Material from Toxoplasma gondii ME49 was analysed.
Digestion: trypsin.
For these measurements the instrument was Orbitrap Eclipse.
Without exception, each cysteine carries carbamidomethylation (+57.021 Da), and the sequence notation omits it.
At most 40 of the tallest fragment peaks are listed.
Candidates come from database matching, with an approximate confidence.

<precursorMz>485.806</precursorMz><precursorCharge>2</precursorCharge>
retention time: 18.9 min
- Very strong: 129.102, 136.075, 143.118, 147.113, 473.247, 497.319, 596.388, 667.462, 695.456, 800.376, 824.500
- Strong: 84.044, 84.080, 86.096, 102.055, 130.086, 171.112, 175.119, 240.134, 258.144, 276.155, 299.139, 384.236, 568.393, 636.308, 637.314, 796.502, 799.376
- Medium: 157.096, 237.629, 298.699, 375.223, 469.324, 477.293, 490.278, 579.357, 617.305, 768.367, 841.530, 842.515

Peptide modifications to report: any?
Negative.

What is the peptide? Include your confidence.
RVQLVVEK
Match confidence: near certain, 99%

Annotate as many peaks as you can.
mz,ion
147.113,y1+
276.155,y2+
375.223,y3+
384.236,b3+
497.319,b4+
596.388,b5+
298.699,b5++
695.456,b6+
824.500,b7+
129.102,y1-H2O+
130.086,y1-NH3+
258.144,y2-H2O+
579.357,b5-NH3+
469.324,a4+
568.393,a5+
667.462,a6+
796.502,a7+
477.293,parent-NH3++
84.044,immonium E-H2O
84.080,immonium K-NH3
86.096,immonium L/I
102.055,immonium E

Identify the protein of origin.
Eukaryotic translation initiation factor 3 subunit C (TGME49_294620, S8GL66), residues 318 to 325.

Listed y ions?
y1, y2 and y3.

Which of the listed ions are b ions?
b3, b4, b5, b6 and b7.